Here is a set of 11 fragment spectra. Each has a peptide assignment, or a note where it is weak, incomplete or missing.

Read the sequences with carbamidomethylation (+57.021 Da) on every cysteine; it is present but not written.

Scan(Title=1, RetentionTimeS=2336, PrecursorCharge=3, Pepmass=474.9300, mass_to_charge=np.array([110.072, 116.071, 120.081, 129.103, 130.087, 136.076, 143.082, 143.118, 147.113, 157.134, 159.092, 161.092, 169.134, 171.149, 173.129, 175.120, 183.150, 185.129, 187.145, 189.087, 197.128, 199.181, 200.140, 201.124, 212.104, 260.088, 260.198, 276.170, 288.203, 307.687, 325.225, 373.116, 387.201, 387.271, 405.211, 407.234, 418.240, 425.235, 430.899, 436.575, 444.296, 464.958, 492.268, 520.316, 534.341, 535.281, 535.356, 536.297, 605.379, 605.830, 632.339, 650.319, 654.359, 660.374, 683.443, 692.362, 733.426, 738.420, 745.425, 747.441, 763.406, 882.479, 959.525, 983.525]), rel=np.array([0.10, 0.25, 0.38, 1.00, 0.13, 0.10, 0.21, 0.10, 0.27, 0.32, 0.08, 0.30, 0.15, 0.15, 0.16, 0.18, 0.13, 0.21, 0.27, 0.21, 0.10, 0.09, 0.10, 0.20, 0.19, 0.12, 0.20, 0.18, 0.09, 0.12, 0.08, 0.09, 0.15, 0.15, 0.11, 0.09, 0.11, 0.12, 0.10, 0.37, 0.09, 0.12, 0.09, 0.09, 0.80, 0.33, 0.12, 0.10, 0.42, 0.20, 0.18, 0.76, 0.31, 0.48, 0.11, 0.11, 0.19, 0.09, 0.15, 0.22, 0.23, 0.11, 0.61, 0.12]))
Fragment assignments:
* 147.11 = y1
* 260.20 = y2
* 650.32 = y6
* 763.41 = y7
* 959.53 = y9
* 189.09 = b2
* 660.37 = b6
* 129.10 = y1-H2O
* 130.09 = y1-NH3
* 161.09 = a2
* 260.09 = internal-DGS
* 325.23 = internal-KPV
* 120.08 = imm. F
Candidates:
* STFKPVIDGSMLK (confidence 0.85)
Explained intensity: 35%
Cleavages seen: 6 of 12
Order not fixed by the main ion series: S1-T2, F3-K4, P5-V6, D8-M11

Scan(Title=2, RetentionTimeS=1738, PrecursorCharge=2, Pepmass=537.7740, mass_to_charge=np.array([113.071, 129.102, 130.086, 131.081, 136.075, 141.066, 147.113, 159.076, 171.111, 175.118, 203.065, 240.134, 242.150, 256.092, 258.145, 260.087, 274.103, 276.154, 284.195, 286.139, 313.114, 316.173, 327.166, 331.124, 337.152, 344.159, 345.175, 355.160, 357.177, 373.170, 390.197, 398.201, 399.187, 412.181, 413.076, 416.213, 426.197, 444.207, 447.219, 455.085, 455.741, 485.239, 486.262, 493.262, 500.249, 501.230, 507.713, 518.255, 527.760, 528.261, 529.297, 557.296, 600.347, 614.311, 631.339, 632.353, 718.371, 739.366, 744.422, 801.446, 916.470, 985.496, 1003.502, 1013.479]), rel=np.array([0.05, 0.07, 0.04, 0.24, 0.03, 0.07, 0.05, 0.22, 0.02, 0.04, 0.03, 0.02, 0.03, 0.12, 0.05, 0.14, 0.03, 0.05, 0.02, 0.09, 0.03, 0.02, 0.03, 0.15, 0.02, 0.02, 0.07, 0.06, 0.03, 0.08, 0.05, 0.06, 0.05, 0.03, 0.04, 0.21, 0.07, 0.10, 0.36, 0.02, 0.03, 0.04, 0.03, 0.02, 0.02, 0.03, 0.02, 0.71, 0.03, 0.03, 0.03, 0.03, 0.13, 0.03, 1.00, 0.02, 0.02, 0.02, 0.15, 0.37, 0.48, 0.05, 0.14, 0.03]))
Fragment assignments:
* 147.11 = y1
* 276.15 = y2
* 390.20 = y3
* 447.22 = y4
* 518.26 = y5
* 631.34 = y6
* 316.17 = y6^2
* 744.42 = y7
* 801.45 = y8
* 916.47 = y9
* 1003.50 = y10
* 159.08 = b2
* 274.10 = b3
* 331.12 = b4
* 444.21 = b5
* 557.30 = b6
* 129.10 = y1-H2O
* 130.09 = y1-NH3
* 258.15 = y2-H2O
* 373.17 = y3-NH3
* 500.25 = y5-H2O
* 501.23 = y5-NH3
* 614.31 = y6-NH3
* 985.50 = y10-H2O
* 141.07 = b2-H2O
* 256.09 = b3-H2O
* 313.11 = b4-H2O
* 426.20 = b5-H2O
* 131.08 = a2
* 416.21 = a5
* 529.30 = a6
* 171.11 = internal-GL
* 203.07 = internal-SD
* 242.15 = internal-LAG
* 260.09 = internal-SDG
* 284.20 = internal-GLL
* 286.14 = internal-DGL
Candidates:
* ASDGLLAGNEK (confidence 0.99)
Explained intensity: 85%
Cleavages seen: 10 of 10
Order not fixed by the main ion series: none

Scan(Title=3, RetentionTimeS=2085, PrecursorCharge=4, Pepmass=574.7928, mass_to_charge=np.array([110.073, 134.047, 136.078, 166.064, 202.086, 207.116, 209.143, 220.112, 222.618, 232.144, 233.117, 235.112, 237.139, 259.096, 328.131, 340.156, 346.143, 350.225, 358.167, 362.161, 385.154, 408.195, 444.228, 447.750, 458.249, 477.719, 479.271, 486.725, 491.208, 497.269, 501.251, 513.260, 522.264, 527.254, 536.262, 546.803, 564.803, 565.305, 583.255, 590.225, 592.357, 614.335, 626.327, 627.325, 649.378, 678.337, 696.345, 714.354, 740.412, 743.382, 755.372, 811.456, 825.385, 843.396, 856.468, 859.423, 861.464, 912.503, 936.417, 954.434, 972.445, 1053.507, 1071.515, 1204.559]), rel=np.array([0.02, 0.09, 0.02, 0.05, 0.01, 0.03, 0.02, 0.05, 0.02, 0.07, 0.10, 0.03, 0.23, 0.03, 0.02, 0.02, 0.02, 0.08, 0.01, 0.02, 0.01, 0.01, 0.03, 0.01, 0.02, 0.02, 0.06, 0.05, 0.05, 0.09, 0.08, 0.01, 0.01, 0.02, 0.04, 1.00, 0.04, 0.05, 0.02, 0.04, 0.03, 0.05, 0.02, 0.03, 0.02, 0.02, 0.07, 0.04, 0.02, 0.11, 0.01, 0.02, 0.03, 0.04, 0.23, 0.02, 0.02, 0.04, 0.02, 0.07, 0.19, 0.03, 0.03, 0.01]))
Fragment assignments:
* 232.14 = y2
* 444.23 = y4
* 222.62 = y4^2
* 501.25 = y5
* 614.34 = y6
* 743.38 = y7
* 856.47 = y8
* 497.27 = y9^2
* 546.80 = y10^2
* 207.12 = internal-FS-CO
* 209.14 = internal-VH-CO
* 235.11 = internal-FS
* 237.14 = internal-VH
* 350.23 = internal-VHI
* 479.27 = internal-VHIE
* 110.07 = imm. H
Candidates:
* NFFSPLNPMRVHIEIGPDGR (confidence 0.90)
Explained intensity: 57%
Cleavages seen: 8 of 19
Order not fixed by the main ion series: N1-R10, P17-D18, G19-R20

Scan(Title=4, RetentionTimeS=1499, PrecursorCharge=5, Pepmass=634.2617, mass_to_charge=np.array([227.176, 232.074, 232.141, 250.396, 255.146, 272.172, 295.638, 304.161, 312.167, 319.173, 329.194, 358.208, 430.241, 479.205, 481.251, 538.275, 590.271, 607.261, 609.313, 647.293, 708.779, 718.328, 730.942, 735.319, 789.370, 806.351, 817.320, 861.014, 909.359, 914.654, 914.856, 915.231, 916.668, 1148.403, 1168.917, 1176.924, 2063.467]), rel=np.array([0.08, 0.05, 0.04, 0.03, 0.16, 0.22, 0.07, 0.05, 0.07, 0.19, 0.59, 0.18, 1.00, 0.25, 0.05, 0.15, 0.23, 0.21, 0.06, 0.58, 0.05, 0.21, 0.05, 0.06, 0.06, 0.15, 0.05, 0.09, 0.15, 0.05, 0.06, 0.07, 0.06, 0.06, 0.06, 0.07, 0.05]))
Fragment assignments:
* 272.17 = y2
* 329.19 = y3
* 430.24 = y4
* 590.27 = y5
* 295.64 = y5^2
* 647.29 = y6
* 718.33 = y7
* 789.37 = y8
* 817.32 = b20^3
* 255.15 = y2-NH3
* 312.17 = y3-NH3
* 232.07 = internal-CA
Candidates:
* [+43.0058]-QCSGRCRGKSPSDCCHNQCAAGCTGPR (confidence 0.90)
Explained intensity: 58%
Cleavages seen: 7 of 26
Order not fixed by the main ion series: Q1-C19, P26-R27

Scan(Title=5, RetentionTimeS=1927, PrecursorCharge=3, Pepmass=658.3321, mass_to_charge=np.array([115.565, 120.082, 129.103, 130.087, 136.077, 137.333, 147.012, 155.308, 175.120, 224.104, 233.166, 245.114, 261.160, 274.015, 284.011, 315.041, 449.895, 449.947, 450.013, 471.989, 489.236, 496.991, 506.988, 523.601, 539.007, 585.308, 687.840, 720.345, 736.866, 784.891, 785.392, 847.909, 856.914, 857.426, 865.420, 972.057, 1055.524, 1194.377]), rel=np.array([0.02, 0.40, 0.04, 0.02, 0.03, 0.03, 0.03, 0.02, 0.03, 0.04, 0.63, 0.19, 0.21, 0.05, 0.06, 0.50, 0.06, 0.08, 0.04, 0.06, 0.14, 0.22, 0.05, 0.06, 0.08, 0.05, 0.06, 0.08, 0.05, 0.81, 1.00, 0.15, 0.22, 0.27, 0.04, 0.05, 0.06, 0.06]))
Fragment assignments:
* 175.12 = y1
Candidates:
* [+42.0106]-MASGPVVAM[+15.9949]VWQGLDVVR (confidence 0.25)
* [+42.0106]-M[+15.9949]ASGPVVAMVWQGLDVVR (confidence 0.20)
* FIGSPPGYVGHEEGGQLTK (confidence 0.20)

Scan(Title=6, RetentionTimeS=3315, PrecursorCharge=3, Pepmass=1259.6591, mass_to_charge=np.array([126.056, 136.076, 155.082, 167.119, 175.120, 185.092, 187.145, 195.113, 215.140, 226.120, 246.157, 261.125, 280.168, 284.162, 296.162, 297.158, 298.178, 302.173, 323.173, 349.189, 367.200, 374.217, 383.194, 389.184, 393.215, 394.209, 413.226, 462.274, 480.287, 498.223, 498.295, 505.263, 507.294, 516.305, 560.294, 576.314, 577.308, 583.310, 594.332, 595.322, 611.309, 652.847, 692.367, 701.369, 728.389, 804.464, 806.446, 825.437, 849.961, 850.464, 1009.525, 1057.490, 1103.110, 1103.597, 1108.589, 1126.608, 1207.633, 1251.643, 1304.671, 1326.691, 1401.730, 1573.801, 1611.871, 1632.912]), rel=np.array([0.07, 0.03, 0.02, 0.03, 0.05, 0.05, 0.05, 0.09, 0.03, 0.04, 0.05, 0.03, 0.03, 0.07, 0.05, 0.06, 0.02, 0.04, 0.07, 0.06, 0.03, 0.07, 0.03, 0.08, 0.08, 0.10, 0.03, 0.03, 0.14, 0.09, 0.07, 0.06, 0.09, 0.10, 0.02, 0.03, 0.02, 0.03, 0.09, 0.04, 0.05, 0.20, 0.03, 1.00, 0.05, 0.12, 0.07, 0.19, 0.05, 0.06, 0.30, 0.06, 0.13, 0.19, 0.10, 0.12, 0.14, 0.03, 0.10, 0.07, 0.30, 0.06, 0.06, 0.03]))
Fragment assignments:
* 175.12 = y1
* 246.16 = y2
* 374.22 = y3
* 560.29 = y4
* 728.39 = y6
* 825.44 = y7
* 413.23 = y7^2
* 1009.53 = y9
* 505.26 = y9^2
* 1207.63 = y11
* 1304.67 = y12
* 652.85 = y12^2
* 1401.73 = y13
* 701.37 = y13^2
* 1611.87 = y15
* 806.45 = y15^2
* 849.96 = y16^2
* 1103.11 = y21^2
* 215.14 = b2
* 302.17 = b3
* 516.31 = b5
* 1126.61 = b11
* 595.32 = y11-H2O^2
* 692.37 = y13-H2O^2
* 1573.80 = y30-H2O^2
* 284.16 = b3-H2O
* 498.30 = b5-H2O
* 1108.59 = b11-H2O
* 187.15 = a2
* 155.08 = internal-PG
* 167.12 = internal-PP-CO
* 185.09 = internal-PS
* 195.11 = internal-PP
* 226.12 = internal-PQ
* 280.17 = internal-LSP-H2O
* 296.16 = internal-TPP
* 297.16 = internal-PQA
* 298.18 = internal-LSP
* 323.17 = internal-PPQ
* 383.19 = internal-TPPS
* 393.22 = internal-PPPT
* 394.21 = internal-PPQA
* 498.22 = internal-PPSTD
* 507.29 = internal-PPQAL
* 594.33 = internal-PPQALS
* 611.31 = internal-PPSTDL
* 136.08 = imm. Y
* 850.46 = y16^2 M+1
Candidates:
* TLSLTPPSTDLPGYEPPQALSPLPPPTPSPPAWQAR (confidence 0.90)
Explained intensity: 82%
Cleavages seen: 17 of 35
Order not fixed by the main ion series: T1-L2, L4-T5, P6-L11, P12-E15, P16-L20, P22-L23, P26-T27, P28-S29, P31-A32

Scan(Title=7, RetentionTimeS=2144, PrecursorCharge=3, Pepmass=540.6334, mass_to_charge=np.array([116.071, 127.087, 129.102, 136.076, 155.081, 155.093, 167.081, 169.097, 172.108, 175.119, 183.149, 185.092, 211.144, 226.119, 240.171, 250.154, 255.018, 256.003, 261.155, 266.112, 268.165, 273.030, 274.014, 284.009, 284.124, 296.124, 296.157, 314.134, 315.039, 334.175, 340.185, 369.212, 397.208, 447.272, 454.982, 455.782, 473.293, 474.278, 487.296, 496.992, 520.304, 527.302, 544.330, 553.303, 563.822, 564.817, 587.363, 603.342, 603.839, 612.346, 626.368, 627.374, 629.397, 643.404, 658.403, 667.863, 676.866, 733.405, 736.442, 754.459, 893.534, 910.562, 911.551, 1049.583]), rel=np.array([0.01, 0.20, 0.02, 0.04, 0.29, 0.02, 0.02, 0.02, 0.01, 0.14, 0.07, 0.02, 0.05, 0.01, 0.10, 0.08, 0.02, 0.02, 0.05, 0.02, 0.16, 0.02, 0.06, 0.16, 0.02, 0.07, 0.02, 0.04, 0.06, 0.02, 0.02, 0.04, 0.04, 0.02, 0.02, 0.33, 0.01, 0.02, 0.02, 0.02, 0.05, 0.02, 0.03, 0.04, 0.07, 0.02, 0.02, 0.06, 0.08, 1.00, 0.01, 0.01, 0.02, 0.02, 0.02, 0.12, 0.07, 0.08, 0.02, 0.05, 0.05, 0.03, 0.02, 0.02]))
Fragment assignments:
* 473.29 = y5
* 544.33 = y6
* 643.40 = y7
* 910.56 = y10
* 455.78 = y10^2
* 520.30 = y11^2
* 563.82 = y12^2
* 612.35 = y13^2
* 676.87 = y14^2
* 733.41 = y15^2
* 155.08 = b2
* 268.17 = b3
* 397.21 = b4
* 527.30 = y6-NH3
* 626.37 = y7-NH3
* 893.53 = y10-NH3
* 447.27 = y10-NH3^2
* 603.34 = y13-H2O^2
* 603.84 = y13-NH3^2
* 667.86 = y14-H2O^2
* 250.15 = b3-H2O
* 127.09 = a2
* 240.17 = a3
* 167.08 = internal-PS-H2O
* 169.10 = internal-PA
* 183.15 = internal-PL-CO
* 185.09 = internal-PS
* 211.14 = internal-PL
* 296.12 = internal-EPS-H2O
* 314.13 = internal-EPS
Candidates:
* GPLEPSEPAVVAAARVG (confidence 0.90)
Explained intensity: 75%
Cleavages seen: 9 of 16
Order not fixed by the main ion series: G1-P2, P8-V10, A13-G17

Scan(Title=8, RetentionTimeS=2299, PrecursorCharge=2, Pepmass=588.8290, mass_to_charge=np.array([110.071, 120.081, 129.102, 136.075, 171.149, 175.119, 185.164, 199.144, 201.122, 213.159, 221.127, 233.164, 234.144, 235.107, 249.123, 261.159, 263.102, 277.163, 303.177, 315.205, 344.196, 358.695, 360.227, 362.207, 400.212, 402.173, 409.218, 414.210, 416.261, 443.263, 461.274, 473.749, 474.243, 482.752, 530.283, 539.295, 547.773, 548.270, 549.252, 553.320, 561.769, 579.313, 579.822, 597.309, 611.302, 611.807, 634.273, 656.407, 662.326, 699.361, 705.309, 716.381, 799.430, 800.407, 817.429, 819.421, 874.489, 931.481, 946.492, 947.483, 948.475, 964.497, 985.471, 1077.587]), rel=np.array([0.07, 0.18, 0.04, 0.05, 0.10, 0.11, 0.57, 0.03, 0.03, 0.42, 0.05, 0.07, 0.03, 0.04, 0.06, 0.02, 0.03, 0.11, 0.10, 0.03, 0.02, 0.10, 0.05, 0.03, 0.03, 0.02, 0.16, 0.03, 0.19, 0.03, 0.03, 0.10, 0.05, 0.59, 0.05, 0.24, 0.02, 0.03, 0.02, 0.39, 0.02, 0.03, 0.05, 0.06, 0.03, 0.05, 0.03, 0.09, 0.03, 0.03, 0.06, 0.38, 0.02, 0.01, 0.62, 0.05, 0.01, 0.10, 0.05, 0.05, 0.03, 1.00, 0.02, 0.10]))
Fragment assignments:
* 175.12 = y1
* 303.18 = y2
* 416.26 = y3
* 553.32 = y4
* 277.16 = y4^2
* 716.38 = y5
* 358.70 = y5^2
* 817.43 = y6
* 409.22 = y6^2
* 964.50 = y7
* 482.75 = y7^2
* 1077.59 = y8
* 539.30 = y8^2
* 213.16 = b2
* 360.23 = b3
* 461.27 = b4
* 699.36 = y5-NH3
* 800.41 = y6-NH3
* 400.21 = y6-H2O^2
* 946.49 = y7-H2O
* 473.75 = y7-H2O^2
* 474.24 = y7-NH3^2
* 530.28 = y8-H2O^2
* 443.26 = b4-H2O
* 185.16 = a2
* 579.82 = parent-H2O^2
* 221.13 = internal-FT-CO
* 233.16 = internal-LF-CO
* 249.12 = internal-FT
* 261.16 = internal-LF
* 344.20 = internal-LFT-H2O
* 362.21 = internal-LFT
* 402.17 = internal-TYH
* 414.21 = internal-YHL
* 110.07 = imm. H
* 120.08 = imm. F
* 136.08 = imm. Y
Candidates:
* VLFTYHLQR (confidence 0.99)
Explained intensity: 85%
Cleavages seen: 8 of 8
Order not fixed by the main ion series: none

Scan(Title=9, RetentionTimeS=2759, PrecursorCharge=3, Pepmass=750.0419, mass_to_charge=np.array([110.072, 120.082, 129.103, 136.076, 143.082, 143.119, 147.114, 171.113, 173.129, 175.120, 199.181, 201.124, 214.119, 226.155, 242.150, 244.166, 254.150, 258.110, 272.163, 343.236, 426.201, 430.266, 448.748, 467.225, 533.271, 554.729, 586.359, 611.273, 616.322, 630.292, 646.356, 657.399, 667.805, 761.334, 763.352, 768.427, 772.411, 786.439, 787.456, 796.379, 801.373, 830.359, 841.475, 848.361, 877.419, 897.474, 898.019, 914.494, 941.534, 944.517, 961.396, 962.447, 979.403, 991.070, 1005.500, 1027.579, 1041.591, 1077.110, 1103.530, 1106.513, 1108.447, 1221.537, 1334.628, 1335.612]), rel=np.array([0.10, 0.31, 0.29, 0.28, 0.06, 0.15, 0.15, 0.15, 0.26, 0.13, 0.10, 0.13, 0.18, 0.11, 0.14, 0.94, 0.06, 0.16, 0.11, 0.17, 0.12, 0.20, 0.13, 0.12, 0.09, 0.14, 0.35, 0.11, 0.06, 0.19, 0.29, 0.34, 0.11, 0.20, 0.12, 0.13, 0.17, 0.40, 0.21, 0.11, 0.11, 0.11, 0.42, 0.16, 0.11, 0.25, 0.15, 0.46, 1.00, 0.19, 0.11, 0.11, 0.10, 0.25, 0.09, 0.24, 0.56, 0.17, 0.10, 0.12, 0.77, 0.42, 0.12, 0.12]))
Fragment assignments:
* 147.11 = y1
* 244.17 = y2
* 343.24 = y3
* 430.27 = y4
* 586.36 = y6
* 657.40 = y7
* 786.44 = y8
* 914.49 = y9
* 1027.58 = y10
* 201.12 = b2
* 467.23 = b4
* 630.29 = b5
* 761.33 = b6
* 848.36 = b7
* 979.40 = b8
* 1108.45 = b9
* 554.73 = b9^2
* 1221.54 = b10
* 611.27 = b10^2
* 1334.63 = b11
* 667.81 = b11^2
* 129.10 = y1-H2O
* 226.16 = y2-H2O
* 768.43 = y8-H2O
* 897.47 = y9-NH3
* 448.75 = y9-H2O^2
* 830.36 = b7-H2O
* 961.40 = b8-H2O
* 173.13 = a2
* 242.15 = internal-LQ
* 258.11 = internal-QE
* 110.07 = imm. H
* 136.08 = imm. Y
Candidates:
* SLHEYMSMELLQEAGVSVPK (confidence 0.99)
Explained intensity: 57%
Cleavages seen: 16 of 19
Order not fixed by the main ion series: S1-L2, H3-E4, G15-V16

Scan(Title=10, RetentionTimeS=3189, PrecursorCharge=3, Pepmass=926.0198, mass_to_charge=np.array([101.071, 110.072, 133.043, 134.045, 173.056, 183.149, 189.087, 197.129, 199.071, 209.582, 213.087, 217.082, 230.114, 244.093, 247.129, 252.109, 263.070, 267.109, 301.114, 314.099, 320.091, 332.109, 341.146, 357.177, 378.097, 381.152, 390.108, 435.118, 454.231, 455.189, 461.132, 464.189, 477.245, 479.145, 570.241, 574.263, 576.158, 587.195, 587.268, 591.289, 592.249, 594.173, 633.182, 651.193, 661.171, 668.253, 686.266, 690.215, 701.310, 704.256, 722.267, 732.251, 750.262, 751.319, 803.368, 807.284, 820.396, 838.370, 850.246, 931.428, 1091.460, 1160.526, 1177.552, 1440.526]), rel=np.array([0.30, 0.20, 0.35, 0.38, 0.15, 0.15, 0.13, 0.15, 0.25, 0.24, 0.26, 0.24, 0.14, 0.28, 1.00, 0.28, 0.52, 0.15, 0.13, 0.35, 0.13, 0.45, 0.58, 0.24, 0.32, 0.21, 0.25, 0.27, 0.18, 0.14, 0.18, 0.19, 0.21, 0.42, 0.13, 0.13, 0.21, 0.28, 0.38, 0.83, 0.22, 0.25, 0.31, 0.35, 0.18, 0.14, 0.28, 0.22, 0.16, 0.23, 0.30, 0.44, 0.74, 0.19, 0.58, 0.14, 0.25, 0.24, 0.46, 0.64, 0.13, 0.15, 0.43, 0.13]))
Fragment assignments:
* 134.05 = y1
* 247.13 = y2
* 587.27 = y5
* 701.31 = y6
* 838.37 = y7
* 1177.55 = y10
* 217.08 = b2
* 332.11 = b3
* 479.15 = b4
* 594.17 = b5
* 651.19 = b6
* 750.26 = b7
* 807.28 = b8
* 357.18 = y3-H2O
* 570.24 = y5-NH3
* 1160.53 = y10-NH3
* 199.07 = b2-H2O
* 314.10 = b3-H2O
* 461.13 = b4-H2O
* 576.16 = b5-H2O
* 587.20 = b6-CH4SO
* 633.18 = b6-H2O
* 686.27 = b7-CH4SO
* 732.25 = b7-H2O
* 189.09 = a2
* 722.27 = a7
* 173.06 = internal-DG
* 213.09 = internal-PD
* 244.09 = internal-DQ
* 252.11 = internal-HN
* 263.07 = internal-DM[+15.9949]
* 267.11 = internal-EH
* 301.11 = internal-GDQ
* 320.09 = internal-M[+15.9949]DG
* 341.15 = internal-PDQ
* 378.10 = internal-DM[+15.9949]D
* 381.15 = internal-EHN
* 390.11 = internal-CDN
* 435.12 = internal-DM[+15.9949]DG
* 454.23 = internal-PDQL
* 455.19 = internal-NPDQ
* 464.19 = internal-HNPD
* 477.25 = internal-PLEH
* 591.29 = internal-PLEHN
* 101.07 = imm. Q
* 110.07 = imm. H
* 133.04 = imm. C(cam)
Candidates:
* DTDM[+15.9949]DGVGDQCDNCPLEHNPDQLD (confidence 0.99)
Explained intensity: 78%
Cleavages seen: 13 of 23
Order not fixed by the main ion series: D1-T2, D9-C14, P15-E17, P20-Q22

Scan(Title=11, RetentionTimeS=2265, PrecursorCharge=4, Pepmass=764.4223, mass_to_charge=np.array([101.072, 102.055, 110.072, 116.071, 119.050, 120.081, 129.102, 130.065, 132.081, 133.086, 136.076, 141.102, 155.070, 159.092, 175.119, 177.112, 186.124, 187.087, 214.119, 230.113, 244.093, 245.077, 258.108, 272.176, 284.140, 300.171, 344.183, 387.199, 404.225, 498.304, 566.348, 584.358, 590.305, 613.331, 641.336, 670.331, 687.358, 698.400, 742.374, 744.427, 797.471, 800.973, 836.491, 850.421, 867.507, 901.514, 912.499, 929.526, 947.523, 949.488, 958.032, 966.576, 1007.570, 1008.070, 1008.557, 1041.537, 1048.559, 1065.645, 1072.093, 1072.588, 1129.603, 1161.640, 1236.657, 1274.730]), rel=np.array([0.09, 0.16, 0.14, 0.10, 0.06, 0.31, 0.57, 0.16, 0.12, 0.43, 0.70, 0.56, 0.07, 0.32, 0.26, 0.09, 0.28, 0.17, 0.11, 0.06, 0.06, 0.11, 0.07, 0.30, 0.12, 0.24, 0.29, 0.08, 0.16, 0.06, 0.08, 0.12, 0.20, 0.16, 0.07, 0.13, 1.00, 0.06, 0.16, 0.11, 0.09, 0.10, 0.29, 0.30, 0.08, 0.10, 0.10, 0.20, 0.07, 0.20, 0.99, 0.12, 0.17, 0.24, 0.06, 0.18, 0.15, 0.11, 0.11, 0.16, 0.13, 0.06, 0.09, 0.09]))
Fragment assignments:
* 175.12 = y1
* 404.23 = y3
* 590.31 = y4
* 687.36 = y5
* 344.18 = y5^2
* 850.42 = y6
* 949.49 = y7
* 1048.56 = y8
* 1161.64 = y9
* 1274.73 = y10
* 744.43 = y12^2
* 800.97 = y13^2
* 836.49 = y14^2
* 929.53 = y16^2
* 958.03 = y17^2
* 1007.57 = y18^2
* 1072.09 = y19^2
* 1129.60 = y20^2
* 300.17 = b2
* 584.36 = b5
* 698.40 = b6
* 797.47 = b7
* 912.50 = b8
* 1041.54 = b9
* 947.52 = b18^2
* 387.20 = y3-NH3
* 670.33 = y5-NH3
* 566.35 = b5-H2O
* 272.18 = a2
* 186.12 = internal-GK
* 214.12 = internal-VN
* 230.11 = internal-TQ
* 244.09 = internal-GGE
* 245.08 = internal-DE
* 258.11 = internal-GEA
* 284.14 = internal-PW
* 101.07 = imm. Q
* 102.06 = imm. E
* 136.08 = imm. Y
* 159.09 = imm. W
* 1008.07 = y18^2 M+1
* 1072.59 = y19^2 M+1
Candidates:
* LWGKVNVDEVGGEALGRLLVVYPWTQR (confidence 0.99)
Explained intensity: 70%
Cleavages seen: 20 of 26
Order not fixed by the main ion series: L1-W2, G3-V5, G12-E13, G16-R17, T25-Q26

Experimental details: The sample was taken from Homo sapiens. Fragment ions were generated by HCD.